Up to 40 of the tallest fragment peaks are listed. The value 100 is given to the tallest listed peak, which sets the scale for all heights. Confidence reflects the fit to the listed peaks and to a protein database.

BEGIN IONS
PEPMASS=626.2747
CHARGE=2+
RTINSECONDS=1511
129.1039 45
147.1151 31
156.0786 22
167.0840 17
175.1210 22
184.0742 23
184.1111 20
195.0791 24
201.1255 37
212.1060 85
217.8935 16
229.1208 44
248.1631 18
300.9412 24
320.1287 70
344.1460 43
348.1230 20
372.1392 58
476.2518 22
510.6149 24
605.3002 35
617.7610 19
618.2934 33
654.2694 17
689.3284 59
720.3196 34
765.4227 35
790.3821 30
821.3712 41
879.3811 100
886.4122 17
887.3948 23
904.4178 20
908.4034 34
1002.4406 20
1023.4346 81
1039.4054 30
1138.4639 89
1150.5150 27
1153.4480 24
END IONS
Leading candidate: IDDSTDEATER (very likely, 90%)
PTMs: none; Formula: C48H78N14O25; Calculated mass: 1250.5263 Da; Intensity explained: 35%; Bonds covered: 8 of 10; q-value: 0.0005; Neutral mass: 1250.535 Da; Residues whose order the peaks leave open: A8-E10
Matched peaks:
175.1210 → y1
476.2518 → y4
605.3002 → y5
720.3196 → y6
821.3712 → y7
908.4034 → y8
1023.4346 → y9
1138.4639 → y10
229.1208 → b2
344.1460 → b3
201.1255 → a2
617.7610 → precursor-NH3++

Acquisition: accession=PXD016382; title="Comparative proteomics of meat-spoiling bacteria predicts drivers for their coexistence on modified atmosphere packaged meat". Sample conditions: material: bacterial cells; medium: meat simulation medium; time: exponential growth phase. For digestion, trypsin was used. Note that the data were acquired on Q Exactive HF-X with HCD fragmentation.